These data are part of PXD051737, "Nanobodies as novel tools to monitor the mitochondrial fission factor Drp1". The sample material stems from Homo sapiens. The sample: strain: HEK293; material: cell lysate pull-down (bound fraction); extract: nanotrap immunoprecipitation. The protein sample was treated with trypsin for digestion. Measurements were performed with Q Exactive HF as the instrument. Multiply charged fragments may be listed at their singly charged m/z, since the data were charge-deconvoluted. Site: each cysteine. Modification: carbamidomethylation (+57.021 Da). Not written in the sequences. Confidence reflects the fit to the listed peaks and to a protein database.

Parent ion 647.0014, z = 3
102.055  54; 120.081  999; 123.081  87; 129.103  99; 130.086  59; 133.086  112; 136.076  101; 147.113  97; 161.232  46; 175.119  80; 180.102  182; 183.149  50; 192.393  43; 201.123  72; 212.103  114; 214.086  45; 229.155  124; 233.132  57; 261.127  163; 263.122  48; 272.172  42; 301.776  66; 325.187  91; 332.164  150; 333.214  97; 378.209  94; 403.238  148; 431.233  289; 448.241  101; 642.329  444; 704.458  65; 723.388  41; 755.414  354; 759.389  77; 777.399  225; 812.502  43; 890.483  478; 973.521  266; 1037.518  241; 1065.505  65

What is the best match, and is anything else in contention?
LM(ox)AVPNLFM(ox)LETVDSVK
P(correct): 0.99

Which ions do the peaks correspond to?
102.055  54 imm(E); 120.081  999 imm(F); 123.081  87 ?; 129.103  99 y1-H2O; 130.086  59 y1-NH3; 133.086  112 ?; 136.076  101 ?; 147.113  97 y1; 161.232  46 ?; 175.119  80 ?; 180.102  182 ?; 183.149  50 ?; 192.393  43 ?; 201.123  72 internal-TV; 212.103  114 internal-PN; 214.086  45 ?; 229.155  124 y2-NH3; 233.132  57 a2; 261.127  163 b2; 263.122  48 ?; 272.172  42 ?; 301.776  66 ?; 325.187  91 internal-PNL; 332.164  150 b3; 333.214  97 y3; 378.209  94 ?; 403.238  148 a4; 431.233  289 b4; 448.241  101 y4; 642.329  444 b6; 704.458  65 ?; 723.388  41 ?; 755.414  354 b7; 759.389  77 y7-H2O; 777.399  225 y7; 812.502  43 ?; 890.483  478 y8; 973.521  266 y9-CH4SO; 1037.518  241 y9; 1065.505  65 ?

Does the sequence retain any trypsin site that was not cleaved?
Zero.